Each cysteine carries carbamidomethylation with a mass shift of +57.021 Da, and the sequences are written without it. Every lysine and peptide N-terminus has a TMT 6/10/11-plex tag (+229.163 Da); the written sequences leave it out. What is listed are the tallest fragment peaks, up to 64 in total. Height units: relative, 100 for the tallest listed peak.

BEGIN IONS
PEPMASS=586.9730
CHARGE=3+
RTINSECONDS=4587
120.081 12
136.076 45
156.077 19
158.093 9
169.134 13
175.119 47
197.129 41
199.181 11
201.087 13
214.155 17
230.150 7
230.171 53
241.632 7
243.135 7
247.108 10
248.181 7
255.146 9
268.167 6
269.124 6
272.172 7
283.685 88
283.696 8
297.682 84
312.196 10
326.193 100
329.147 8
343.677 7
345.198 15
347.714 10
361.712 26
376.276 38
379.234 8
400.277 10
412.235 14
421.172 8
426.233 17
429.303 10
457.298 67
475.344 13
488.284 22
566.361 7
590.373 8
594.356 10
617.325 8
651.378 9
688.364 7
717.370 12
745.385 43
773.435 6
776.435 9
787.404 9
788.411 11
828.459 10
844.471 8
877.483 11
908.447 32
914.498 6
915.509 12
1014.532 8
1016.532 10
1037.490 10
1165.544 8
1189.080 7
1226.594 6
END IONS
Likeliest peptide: IGGHGAEYGAEALER, very high
Modified residues: only the fixed ones
Formula: C73[13C]4H120N21[15N]O25
Mass error: +4.1 ppm
Share of listed intensity explained: 57%
Cleavages seen: 11 of 14
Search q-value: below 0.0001
Observed mass: 1757.897 Da
Residues the ladder does not order: I1-G2, A12-E14
Identified fragments: 136.08 Y immonium, 158.09 y1-17, 175.12 y1, 201.09 internal AE, 230.17 intact tag, 243.14 internal LE, 297.68 b4(2+), 326.19 b5(2+), 329.15 internal GAEA, 361.71 b6(2+), 400.28 b2, 421.17 internal GAEY, 426.23 b7(2+), 429.30 a3, 457.30 b3, 488.28 y4, 566.36 a4, 594.36 b4, 617.33 y5, 651.38 b5, 688.36 y6, 745.39 y7, 908.45 y8, 1014.53 b8, 1037.49 y9, 1165.54 y11

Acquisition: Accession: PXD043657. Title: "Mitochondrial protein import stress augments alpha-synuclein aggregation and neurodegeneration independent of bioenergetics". The sample was taken from Mus musculus. Conditions of this sample: material: spinal cord, Triton X-100 insoluble fraction; extract: 0.5% Triton X-100 insoluble fraction. Enzyme used for proteolysis: trypsin. Data were collected on Orbitrap Fusion Lumos.